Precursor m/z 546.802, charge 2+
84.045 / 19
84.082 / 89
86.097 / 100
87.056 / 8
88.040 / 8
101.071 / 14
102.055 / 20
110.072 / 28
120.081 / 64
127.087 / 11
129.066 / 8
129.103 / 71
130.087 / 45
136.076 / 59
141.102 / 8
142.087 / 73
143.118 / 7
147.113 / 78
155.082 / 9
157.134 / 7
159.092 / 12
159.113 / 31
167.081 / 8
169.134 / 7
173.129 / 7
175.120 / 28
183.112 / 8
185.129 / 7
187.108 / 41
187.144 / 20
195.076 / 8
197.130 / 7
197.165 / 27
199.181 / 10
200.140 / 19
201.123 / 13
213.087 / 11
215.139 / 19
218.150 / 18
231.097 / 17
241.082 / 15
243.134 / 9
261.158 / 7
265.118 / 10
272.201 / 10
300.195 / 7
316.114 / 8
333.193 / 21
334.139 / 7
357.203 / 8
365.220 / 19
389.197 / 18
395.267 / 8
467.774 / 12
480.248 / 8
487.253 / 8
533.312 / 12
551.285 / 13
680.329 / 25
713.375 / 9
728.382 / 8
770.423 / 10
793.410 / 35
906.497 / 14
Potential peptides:
1. K[+58.0055]LIEADFAK	75%
Neutral mass: 1091.589 Da
Interpreted peaks: immonium E-H2O (84.045); immonium K-NH3 (84.082); immonium L/I (86.097); immonium D (88.040); immonium E (102.055); immonium F (120.081); y_1-H2O (129.103); y_1-NH3 (130.087); y_1 (147.113); a_1 (159.113); y_2-H2O (200.140); y_2-NH3 (201.123); y_2 (218.150); a_2 (272.201); b_2 (300.195); EAD internal (316.114); ADF internal (334.139); y_3 (365.220); b_3-H2O (395.267); y_4 (480.248); y_5 (551.285); y_6 (680.329); b_6 (728.382); y_7 (793.410); y_8 (906.497)

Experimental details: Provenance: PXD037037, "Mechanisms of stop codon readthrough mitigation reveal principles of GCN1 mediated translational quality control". The study's record names Caenorhabditis elegans and Homo sapiens. Enzyme used for proteolysis: trypsin. The spectra come from Q Exactive HF, and fragmentation was by HCD.